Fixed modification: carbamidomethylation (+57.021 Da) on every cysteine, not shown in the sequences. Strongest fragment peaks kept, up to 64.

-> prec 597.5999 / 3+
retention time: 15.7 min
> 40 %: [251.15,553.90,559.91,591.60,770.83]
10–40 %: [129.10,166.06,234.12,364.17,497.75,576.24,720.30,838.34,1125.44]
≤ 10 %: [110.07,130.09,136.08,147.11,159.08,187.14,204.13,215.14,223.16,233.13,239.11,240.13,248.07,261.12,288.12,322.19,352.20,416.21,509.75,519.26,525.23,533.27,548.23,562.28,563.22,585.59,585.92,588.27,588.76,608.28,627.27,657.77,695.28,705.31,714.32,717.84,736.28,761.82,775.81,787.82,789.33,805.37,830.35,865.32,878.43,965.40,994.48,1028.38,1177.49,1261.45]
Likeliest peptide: IHTGEKPYECPDCGK
P(correct): 99%
Close rivals: none in contention
Monoisotopic mass: 1789.7764 Da; Precursor error: +0.8 ppm; Matched intensity: 74%; Bonds covered: 12 of 14
Peaks accounted for: y1+ 147.11 | y2+ 204.13 | y3+ 364.17 | y5+ 576.24 | y6+ 736.28 | y7+ 865.32 | y8+ 1028.38 | y9+ 1125.44 | y9++ 563.22 | y10++ 627.27 | y12++ 720.30 | y13++ 770.83 | y14+++ 559.91 | b2+ 251.15 | b3+ 352.20 | b10++ 608.28 | b12++ 714.32 | y1-H2O+ 129.10 | y1-NH3+ 130.09 | y13-H2O++ 761.82 | y14-H2O++ 830.35 | b9-H2O++ 519.26 | b12-H2O++ 705.31 | a2+ 223.16 | precursor-H2O+++ 591.60 | internal TG 159.08 | internal PY-CO 233.13 | internal HT 239.11 | internal PY 261.12 | internal TGE 288.12 | internal TGEK 416.21 | immonium H 110.07 | immonium Y 136.08

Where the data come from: Sample details: run type: standard. Fragmented by HCD. Source: synthetic peptides.